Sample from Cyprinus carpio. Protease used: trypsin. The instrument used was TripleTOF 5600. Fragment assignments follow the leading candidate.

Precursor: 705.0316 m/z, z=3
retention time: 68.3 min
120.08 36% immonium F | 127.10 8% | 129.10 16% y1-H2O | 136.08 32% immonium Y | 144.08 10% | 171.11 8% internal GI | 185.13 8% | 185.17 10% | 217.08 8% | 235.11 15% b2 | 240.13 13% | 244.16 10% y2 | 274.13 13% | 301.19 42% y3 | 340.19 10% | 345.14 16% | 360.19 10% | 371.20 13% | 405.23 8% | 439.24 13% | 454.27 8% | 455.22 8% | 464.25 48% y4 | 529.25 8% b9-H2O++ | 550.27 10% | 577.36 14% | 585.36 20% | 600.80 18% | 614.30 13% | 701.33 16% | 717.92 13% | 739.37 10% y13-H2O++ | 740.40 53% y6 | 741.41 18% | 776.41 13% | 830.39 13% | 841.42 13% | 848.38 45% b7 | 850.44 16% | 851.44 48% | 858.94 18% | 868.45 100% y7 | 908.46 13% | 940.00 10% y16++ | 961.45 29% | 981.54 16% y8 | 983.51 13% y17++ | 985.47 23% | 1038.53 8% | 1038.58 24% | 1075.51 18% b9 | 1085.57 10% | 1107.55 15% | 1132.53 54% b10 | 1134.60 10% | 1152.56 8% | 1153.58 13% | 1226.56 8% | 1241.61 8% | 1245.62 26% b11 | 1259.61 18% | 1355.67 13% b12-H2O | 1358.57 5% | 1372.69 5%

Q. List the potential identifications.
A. FSLNRDDINGIQYLYGPK (99%)

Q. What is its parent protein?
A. Matrix metalloproteinase-9 (A0A8C2I9P7), residues 429 to 446; number of other genes with the same peptide: 19.

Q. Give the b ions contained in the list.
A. b2, b7, b9, b10 and b11.

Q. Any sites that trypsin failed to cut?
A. After R5; 1 in total.